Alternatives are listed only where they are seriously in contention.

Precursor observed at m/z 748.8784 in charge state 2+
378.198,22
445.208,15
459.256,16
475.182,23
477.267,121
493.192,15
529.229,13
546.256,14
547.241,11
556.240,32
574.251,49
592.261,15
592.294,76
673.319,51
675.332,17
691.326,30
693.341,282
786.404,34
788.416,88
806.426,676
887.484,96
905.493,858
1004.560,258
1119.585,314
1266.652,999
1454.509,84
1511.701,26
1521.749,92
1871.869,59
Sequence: TEFDVVLTDVGSSK
Estimated confidence: 0.99
Modifications: none
Precursor mass error: +1.1 ppm
Matched intensity: 92%
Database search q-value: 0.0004
Protein match: Large ribosomal subunit protein bL12 (rplL, Q18CE7)
Location: 53-66
Taxon: Clostridioides difficile
Observed mass: 1495.742 Da
Residues the ladder does not order: T1-E2, G11-K14
Matched peaks:
1266.65,y12
905.49,y9
806.43,y8
1119.59,y11
693.34,y7
1004.56,y10
477.27,y5
887.48,y9-H2O
788.42,y8-H2O
592.29,y6
673.32,b6-H2O
574.25,b5-H2O
786.40,b7-H2O
691.33,b6
475.18,b4-H2O
378.20,y4
675.33,y7-H2O
459.26,y5-H2O
493.19,b4
592.26,b5

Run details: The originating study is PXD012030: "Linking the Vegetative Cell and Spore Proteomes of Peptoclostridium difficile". Material from Clostridioides difficile 630 was analysed. Recorded for this sample: strain: 630; method: 15N metabolic labelling; ZIC-HILIC fractionation; nanoLC FT-ICR MS/MS. Proteins were proteolysed with trypsin.